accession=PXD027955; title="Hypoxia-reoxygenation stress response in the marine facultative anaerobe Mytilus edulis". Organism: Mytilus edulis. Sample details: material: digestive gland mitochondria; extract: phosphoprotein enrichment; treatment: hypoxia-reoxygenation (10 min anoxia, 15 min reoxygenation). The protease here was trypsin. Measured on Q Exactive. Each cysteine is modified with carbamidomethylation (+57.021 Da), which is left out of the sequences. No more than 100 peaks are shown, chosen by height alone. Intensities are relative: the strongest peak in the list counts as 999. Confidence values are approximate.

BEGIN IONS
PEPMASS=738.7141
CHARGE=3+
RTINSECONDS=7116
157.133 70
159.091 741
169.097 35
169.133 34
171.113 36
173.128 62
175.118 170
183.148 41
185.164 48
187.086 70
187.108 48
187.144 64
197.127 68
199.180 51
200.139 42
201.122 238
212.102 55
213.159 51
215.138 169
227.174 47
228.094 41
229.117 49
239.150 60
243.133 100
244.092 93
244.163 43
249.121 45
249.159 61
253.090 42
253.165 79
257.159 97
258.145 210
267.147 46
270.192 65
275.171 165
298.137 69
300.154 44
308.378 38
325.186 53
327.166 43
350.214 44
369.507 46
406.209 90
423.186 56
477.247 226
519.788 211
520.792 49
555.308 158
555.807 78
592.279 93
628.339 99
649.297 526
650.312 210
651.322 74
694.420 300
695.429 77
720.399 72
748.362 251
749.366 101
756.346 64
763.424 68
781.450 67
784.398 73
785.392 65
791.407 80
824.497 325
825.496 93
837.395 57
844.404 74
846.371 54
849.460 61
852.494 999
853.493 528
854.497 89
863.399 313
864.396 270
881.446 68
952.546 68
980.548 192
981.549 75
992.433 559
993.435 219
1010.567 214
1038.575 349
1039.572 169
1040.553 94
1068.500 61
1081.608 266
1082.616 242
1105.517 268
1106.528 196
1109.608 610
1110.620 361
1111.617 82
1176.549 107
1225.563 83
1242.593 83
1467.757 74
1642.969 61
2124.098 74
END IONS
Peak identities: 275.171 -> y2 +QK, 406.209 -> y3 +M, 477.247 -> y4 +A, 592.279 -> y5 +D, 649.297 -> y6 +G, 748.362 -> y7 +V, 863.399 -> y8 +D, 992.433 -> y9 +E, 1105.517 -> y10 +L, 1176.549 -> y11 +A, 270.192 -> b2 +IR, 694.420 -> b6, 781.450 -> b7 +S, 852.494 -> b8 +A, 1038.575 -> b9 +W, 519.788 -> b9^2+, 1109.608 -> b10 +A, 555.308 -> b10^2+, 257.159 -> y2-H2O, 258.145 -> y2-NH3, 846.371 -> y8-NH3, 253.165 -> b2-NH3, 350.214 -> b3-NH3, 175.118 -> b3-H2O^2+, 824.497 -> a8, 1081.608 -> a10, 169.133 -> int(PV-CO), 185.164 -> int(VI-CO), 197.127 -> int(PV), 201.122 -> int(ID-CO), 213.159 -> int(VI), 215.138 -> int(LE-CO), 229.117 -> int(ID), 243.133 -> int(LE), 244.092 -> int(GDA), 159.091 -> Imm-W, 555.807 -> b10^2+ iso1, 695.429 -> b6 iso1, 749.366 -> y7 iso1, 825.496 -> a8 iso1, 853.493 -> b8 iso1, 854.497 -> b8 iso2, 864.396 -> y8 iso1, 993.435 -> y9 iso1, 1039.572 -> b9 iso1, 1082.616 -> a10 iso1, 1106.528 -> y10 iso1, 1110.620 -> b10 iso1, 1111.617 -> b10 iso2
Candidate peptides:
- IRPVIDSAWALEDVGDAMQK (0.99)
Modified residues: none; Calculated mass: 2213.1151 Da; Precursor error: +2.4 ppm; Share of listed intensity explained: 75%; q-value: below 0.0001; Protein match: Synaptic vesicle membrane protein VAT-1,Synaptic vesicle membrane protein VAT-1 homolog-like,Synaptic vesicle membrane protein VAT-1 homolog (MEDL_63081, A0A8S3VCN7); Protein's organism: Mytilus edulis; Neutral mass: 2213.120 Da